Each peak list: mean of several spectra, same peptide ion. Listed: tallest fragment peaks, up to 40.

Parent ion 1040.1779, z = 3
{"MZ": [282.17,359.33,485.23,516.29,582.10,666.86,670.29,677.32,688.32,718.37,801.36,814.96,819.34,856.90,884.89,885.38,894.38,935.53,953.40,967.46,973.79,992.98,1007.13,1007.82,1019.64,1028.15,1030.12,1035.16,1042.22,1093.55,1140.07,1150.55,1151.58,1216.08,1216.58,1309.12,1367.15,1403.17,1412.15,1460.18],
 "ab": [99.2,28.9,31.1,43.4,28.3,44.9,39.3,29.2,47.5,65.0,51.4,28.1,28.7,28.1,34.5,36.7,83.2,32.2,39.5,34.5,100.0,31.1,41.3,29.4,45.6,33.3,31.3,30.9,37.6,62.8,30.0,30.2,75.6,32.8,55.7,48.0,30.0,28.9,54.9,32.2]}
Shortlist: {"VTVSDWMDTVTDAEHVPASVFLGPEFLR": 0.60, "none of these": 0.40}
Matched peaks:
ion	m/z
b3-H2O	282.17
y12²⁺	666.86
b6-H2O	670.29
b6	688.32
y6	718.37
b7-H2O	801.36
b7	819.34
b16-H2O²⁺	884.89
b16-H2O²⁺ iso1	885.38
y18²⁺	992.98
y27³⁺	1007.13
y21²⁺	1150.55
y22²⁺	1216.08
y22²⁺ iso1	1216.58
y23²⁺	1309.12

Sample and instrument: Source species: Zea mays. The fragments were produced by CID.